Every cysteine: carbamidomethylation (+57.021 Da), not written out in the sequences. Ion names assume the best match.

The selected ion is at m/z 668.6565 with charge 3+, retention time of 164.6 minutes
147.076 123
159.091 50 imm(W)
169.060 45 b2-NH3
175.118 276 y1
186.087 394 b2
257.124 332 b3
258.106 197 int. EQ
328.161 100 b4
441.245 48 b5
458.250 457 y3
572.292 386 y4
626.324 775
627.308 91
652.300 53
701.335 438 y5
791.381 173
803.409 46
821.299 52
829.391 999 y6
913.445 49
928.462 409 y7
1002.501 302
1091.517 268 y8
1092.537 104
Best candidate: GQAALGSAEQYVQENPWR
Probability correct: 0.99
Modifications: none
Calculated monoisotopic mass: 2002.9497 Da
Precursor error: -1.0 ppm
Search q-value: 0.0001
Protein: DUF883 domain-containing protein (PP_2105, Q88L30)
Order not fixed by the main ion series: G1-Q2, G6-Q10, P16-W17

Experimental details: The biological material was derived from Pseudomonas putida KT2440. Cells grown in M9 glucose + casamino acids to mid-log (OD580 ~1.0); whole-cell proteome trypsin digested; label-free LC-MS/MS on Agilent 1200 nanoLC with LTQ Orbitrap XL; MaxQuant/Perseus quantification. The sample: strain: PaW85 (KT2440 isogenic); material: whole cells; genotype: truA deletion; medium: M9 glucose + casamino acids; time: mid-log phase. Peptides were produced with trypsin as the protease. Instrument: LTQ Orbitrap XL.